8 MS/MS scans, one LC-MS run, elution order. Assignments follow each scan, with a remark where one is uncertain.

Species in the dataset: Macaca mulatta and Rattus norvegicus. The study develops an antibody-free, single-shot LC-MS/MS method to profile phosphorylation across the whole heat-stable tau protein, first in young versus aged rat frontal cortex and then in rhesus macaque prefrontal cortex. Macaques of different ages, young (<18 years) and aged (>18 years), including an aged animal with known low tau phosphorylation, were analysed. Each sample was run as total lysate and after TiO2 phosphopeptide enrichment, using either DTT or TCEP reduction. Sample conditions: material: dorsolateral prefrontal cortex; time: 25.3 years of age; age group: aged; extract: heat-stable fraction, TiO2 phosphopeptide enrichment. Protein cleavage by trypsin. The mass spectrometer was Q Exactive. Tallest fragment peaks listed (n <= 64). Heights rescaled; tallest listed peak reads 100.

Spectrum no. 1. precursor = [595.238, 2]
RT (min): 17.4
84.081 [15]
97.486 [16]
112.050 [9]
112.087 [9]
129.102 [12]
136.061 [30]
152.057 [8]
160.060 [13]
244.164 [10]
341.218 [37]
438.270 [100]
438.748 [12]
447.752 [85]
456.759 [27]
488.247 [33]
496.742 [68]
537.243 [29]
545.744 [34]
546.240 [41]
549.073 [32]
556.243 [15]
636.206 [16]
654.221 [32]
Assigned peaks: 244.164: y2 +PK; 341.218: y3 +P; 438.270: y4 +P; 129.102: y1-H2O; 654.221: b6-H3PO4; 546.240: precursor-H3PO4^2; 84.081: imm. K-NH3; 112.087: imm. R-NH3
Possible sequences:
#1 S[Phospho]RSSSS[Phospho]PPPK (25%)
#2 SRSS[Phospho]SS[Phospho]PPPK (15%)
#3 SRS[Phospho]SSS[Phospho]PPPK (15%)
#4 SRSSS[Phospho]S[Phospho]PPPK (10%)
Measured neutral mass: 1188.461 Da

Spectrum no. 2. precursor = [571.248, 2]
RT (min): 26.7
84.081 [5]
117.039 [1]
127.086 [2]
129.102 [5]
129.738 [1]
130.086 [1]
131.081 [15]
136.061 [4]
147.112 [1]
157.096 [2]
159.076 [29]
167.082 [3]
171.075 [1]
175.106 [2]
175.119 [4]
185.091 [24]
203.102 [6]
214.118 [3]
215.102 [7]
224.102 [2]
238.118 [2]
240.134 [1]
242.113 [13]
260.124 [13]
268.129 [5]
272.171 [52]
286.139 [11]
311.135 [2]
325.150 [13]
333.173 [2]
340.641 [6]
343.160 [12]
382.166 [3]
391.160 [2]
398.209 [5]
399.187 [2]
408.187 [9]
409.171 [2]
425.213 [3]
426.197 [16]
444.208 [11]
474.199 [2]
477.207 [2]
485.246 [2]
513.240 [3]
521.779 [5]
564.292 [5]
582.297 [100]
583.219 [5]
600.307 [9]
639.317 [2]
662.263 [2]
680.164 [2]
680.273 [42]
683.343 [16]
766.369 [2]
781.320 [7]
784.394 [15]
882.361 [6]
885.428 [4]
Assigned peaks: 175.119: y1 +R; 272.171: y2 +P; 583.219: y5 +SGS[Phospho]; 680.273: y6 +P; 340.641: y6^2; 781.320: y7 +T; 391.160: y7^2; 882.361: y8 +T; 159.076: b2 +SA; 260.124: b3 +T; 398.209: y4-H3PO4; 485.246: y5-H3PO4; 582.297: y6-H3PO4; 662.263: y6-H2O; 683.343: y7-H3PO4; 784.394: y8-H3PO4; 885.428: y9-H3PO4; 242.113: b3-H2O; 343.160: b4-H2O; 444.208: b5-H2O; 131.081: a2; 157.096: int(PS-CO); 167.082: int(PS-H2O); 175.106: int(TT-CO); 185.091: int(PS); 203.102: int(TT); 268.129: int(TPS-H2O); 286.139: int(TPS)
Possible sequences:
#1 SATTTPSGS[Phospho]PR (99%)
Intensity explained: 78% | Measured neutral mass: 1140.481 Da | Order taken from the database: S1-A2, S7-S9

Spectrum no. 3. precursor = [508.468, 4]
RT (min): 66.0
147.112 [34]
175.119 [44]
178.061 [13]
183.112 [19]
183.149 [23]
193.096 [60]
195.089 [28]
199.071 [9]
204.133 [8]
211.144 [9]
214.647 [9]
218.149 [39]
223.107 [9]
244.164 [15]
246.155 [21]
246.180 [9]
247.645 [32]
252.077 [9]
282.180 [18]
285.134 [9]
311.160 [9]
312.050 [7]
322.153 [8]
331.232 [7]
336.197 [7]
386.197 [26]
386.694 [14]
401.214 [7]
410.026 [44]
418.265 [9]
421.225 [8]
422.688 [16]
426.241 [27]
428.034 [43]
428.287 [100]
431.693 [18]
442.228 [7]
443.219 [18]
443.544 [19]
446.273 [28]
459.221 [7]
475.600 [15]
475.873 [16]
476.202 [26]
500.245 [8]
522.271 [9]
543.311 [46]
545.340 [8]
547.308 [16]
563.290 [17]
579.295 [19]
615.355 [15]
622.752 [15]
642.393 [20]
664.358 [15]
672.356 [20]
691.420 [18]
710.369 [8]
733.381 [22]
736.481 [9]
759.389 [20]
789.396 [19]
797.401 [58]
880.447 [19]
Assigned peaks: 147.112: y1 +K; 218.149: y2 +A; 331.232: y3 +L; 428.287: y4 +P; 214.647: y4^2; 543.311: y5 +D; 672.356: y6 +E; 759.389: y7 +S; 195.089: b2 +GH; 431.693: b8^2; 442.228: b4-H2O; 443.219: b4-NH3; 422.688: b8-H2O^2; 282.180: int(PLA)
Possible sequences:
#1 GHKHEDGTQS[Phospho]DSEDPLAK (65%)
#2 GHKHEDGT[Phospho]QSDSEDPLAK (30%)
Measured neutral mass: 2029.843 Da

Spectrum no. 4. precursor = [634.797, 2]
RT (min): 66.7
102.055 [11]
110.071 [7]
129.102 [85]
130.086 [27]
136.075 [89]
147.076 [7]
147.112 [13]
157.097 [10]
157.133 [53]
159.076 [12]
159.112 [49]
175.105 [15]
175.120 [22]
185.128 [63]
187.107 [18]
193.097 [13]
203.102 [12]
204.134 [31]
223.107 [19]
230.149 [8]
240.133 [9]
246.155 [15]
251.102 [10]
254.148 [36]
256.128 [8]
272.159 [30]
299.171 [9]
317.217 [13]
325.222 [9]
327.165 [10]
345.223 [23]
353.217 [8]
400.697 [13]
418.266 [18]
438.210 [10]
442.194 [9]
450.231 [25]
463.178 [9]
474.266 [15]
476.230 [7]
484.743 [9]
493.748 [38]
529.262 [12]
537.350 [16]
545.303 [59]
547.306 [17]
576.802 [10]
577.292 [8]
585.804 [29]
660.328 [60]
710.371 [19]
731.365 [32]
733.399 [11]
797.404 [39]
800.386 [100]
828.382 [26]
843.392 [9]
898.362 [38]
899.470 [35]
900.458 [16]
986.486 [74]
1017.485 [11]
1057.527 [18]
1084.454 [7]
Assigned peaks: 175.120: y1 +R; 246.155: y2 +A; 345.223: y3 +V; 474.266: y4 +E; 545.303: y5 +A; 660.328: y6 +D; 731.365: y7 +A; 898.362: y8 +S[Phospho]; 1084.454: y10 +SV; 185.128: b2 +LA; 272.159: b3 +S; 800.386: y8-H3PO4; 400.697: y8-H3PO4^2; 450.231: y9-H3PO4^2; 986.486: y10-H3PO4; 493.748: y10-H3PO4^2; 1057.527: y11-H3PO4; 529.262: y11-H3PO4^2; 254.148: b3-H2O; 353.217: b4-H2O; 157.133: a2; 585.804: precursor-H3PO4^2; 159.076: int(AS); 159.112: int(SV-CO); 187.107: int(SV); 102.055: imm. E
Possible sequences:
#1 LASVS[Phospho]ADAEVAR (99%)
Intensity explained: 56% | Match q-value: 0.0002 | Measured neutral mass: 1267.579 Da | Order taken from the database: L1-A2

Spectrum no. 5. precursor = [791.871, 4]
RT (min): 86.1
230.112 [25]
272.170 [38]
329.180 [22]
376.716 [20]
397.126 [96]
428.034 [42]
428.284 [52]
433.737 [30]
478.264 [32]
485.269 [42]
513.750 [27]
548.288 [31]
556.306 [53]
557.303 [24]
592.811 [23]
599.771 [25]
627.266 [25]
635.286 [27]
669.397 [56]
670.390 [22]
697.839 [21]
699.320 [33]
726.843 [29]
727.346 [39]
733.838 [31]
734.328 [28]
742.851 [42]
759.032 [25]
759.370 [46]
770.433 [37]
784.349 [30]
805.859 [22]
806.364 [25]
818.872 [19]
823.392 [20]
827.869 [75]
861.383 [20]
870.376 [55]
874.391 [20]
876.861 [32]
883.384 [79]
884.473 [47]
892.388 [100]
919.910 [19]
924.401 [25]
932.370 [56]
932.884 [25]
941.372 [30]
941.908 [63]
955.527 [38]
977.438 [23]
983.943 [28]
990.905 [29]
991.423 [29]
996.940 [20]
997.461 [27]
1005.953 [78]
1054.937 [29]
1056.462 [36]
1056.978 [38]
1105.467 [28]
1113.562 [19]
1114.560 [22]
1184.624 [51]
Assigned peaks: 627.266: y5; 513.750: y9^2; 599.771: y11^2 +GD; 635.286: y12^2 +A; 699.320: y13^2 +Q; 876.861: y16^2 +STS[Phospho]; 941.372: y17^2 +E; 990.905: y18^2 +V; 1054.937: y20^2 +GA; 1105.467: y21^2 +T; 870.376: y25^3; 329.180: b3 +KAE; 485.269: b5 +GV; 556.306: b6 +A; 669.397: b7 +L; 770.433: b8 +T; 884.473: b9 +N; 955.527: b10 +A; 478.264: b10^2; 1113.562: b12 +TG; 557.303: b12^2; 1184.624: b13 +A; 592.811: b13^2; 983.943: b20^2; 997.461: b30^3; 733.838: y14-H3PO4^2; 784.349: y15-H3PO4^2; 827.869: y16-H3PO4^2; 892.388: y17-H3PO4^2; 932.370: y17-H2O^2; 932.884: y17-NH3^2; 941.908: y18-H3PO4^2; 977.438: y19-H3PO4^2; 1005.953: y20-H3PO4^2; 1056.462: y21-H3PO4^2; 376.716: b8-H2O^2; 433.737: b9-H2O^2; 548.288: b12-H2O^2; 230.112: int(ATG); 1114.560: b12 13C
Possible sequences:
#1 KAEGVALTNATGAVESTS[Phospho]QAGDRGSVSSYDR (90%)
#2 KAEGVALTNATGAVEST[Phospho]SQAGDRGSVSSYDR (10%)
Intensity explained: 65% | From protein: Protein kinase C and casein kinase substrate in neurons protein 1 (PACSIN1, G7MRS0) | Organism: Macaca mulatta | Measured neutral mass: 3163.455 Da | Order taken from the database: K1-E3, G4-V5, S16-S18, G21-D22, R23-V26, S27-D30

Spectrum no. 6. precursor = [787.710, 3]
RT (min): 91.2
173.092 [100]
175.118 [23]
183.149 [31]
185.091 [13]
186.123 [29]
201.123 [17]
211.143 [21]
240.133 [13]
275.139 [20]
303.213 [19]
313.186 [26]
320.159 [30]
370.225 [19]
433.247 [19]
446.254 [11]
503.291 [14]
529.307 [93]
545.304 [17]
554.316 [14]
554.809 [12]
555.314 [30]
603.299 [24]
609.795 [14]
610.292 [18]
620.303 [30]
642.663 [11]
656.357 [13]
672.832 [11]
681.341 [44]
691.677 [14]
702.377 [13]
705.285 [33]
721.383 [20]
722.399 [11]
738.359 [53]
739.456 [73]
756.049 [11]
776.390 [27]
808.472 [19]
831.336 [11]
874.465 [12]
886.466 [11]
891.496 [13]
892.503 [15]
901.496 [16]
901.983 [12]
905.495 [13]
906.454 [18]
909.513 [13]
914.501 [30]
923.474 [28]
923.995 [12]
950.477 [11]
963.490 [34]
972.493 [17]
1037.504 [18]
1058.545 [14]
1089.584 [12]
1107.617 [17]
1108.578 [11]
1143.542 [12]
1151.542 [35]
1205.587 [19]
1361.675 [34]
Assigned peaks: 303.213: y2 +RK; 529.307: y4 +PE; 370.225: y6^2 +PL; 1205.587: y10; 603.299: y10^2; 173.092: b2 +TA; 320.159: b3 +F; 874.465: b8; 313.186: y5-NH3^2; 808.472: y7-H3PO4; 909.513: y8-H3PO4; 1107.617: y10-H3PO4; 554.316: y10-H3PO4^2; 972.493: y17-H3PO4^2; 1058.545: b10-H3PO4; 555.314: int(PSKLE); 656.357: int(PSKLET)
Possible sequences:
#1 TAFPSKLETT[Phospho]PTTS[Phospho]PLPERK (70%)
#2 TAFPSKLET[Phospho]TPTTS[Phospho]PLPERK (20%)
Measured neutral mass: 2360.108 Da

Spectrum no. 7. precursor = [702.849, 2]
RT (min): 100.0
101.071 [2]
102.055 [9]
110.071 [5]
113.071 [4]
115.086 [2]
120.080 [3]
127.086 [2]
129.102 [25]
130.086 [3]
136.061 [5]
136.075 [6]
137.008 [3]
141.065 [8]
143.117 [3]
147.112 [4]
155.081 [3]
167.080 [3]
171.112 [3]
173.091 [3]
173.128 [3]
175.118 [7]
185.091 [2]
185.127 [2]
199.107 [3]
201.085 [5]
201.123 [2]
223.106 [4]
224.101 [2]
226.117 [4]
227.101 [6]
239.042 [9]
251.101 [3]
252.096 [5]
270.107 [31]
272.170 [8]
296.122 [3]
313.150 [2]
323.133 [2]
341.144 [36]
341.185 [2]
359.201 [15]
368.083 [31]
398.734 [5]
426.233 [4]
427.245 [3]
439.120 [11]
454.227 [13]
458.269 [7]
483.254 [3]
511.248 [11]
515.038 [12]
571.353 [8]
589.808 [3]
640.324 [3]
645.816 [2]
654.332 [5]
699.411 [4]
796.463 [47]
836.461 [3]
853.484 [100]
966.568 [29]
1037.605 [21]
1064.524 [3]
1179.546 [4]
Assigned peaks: 175.118: y1 +R; 272.170: y2 +P; 359.201: y3 +S; 458.269: y4 +V; 571.353: y5 +L; 699.411: y7 +GA; 796.463: y8 +P; 398.734: y8^2; 853.484: y9 +G; 427.245: y9^2; 966.568: y10 +L; 1037.605: y11 +A; 239.042: b2 +S[Phospho]A; 368.083: b3 +E; 439.120: b4 +A; 836.461: y9-NH3; 141.065: b2-H3PO4; 270.107: b3-H3PO4; 341.144: b4-H3PO4; 454.227: b5-H3PO4; 511.248: b6-H3PO4; 127.086: int(GP-CO); 143.117: int(LG-CO); 155.081: int(GP); 167.080: int(SP-H2O); 171.112: int(LG); 173.091: int(AE-CO); 185.091: int(SP); 185.127: int(AL); 201.085: int(AE); 226.117: int(PGA); 102.055: imm. E
Possible sequences:
#1 S[Phospho]AEALGPGALVSPR (99%)
Intensity explained: 77% | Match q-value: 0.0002 | Measured neutral mass: 1403.683 Da | Order taken from the database: S1-A2, G8-A9

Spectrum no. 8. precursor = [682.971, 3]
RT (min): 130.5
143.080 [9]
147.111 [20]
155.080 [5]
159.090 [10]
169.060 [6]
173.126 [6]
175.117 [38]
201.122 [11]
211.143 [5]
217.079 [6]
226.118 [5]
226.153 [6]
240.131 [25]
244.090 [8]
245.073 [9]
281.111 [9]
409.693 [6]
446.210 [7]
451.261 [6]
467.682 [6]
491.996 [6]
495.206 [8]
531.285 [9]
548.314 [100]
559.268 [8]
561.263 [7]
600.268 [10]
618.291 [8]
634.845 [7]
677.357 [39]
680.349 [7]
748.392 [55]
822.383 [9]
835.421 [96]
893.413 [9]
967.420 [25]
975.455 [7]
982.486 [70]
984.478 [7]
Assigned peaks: 175.117: y1 +R; 451.261: y3 +YL; 548.314: y4 +P; 677.357: y5 +E; 748.392: y6 +A; 835.421: y7 +S; 982.486: y8 +F; 217.079: b3^2 +HS[Phospho]K; 467.682: b8^2; 531.285: y4-NH3; 967.420: b9-H3PO4; 173.126: int(SI-CO); 201.122: int(SI); 245.073: int(DE)
Possible sequences:
#1 HS[Phospho]KSIDEGMFSAEPYLR (65%)
#2 HSKS[Phospho]IDEGMFSAEPYLR (30%)
Measured neutral mass: 2045.891 Da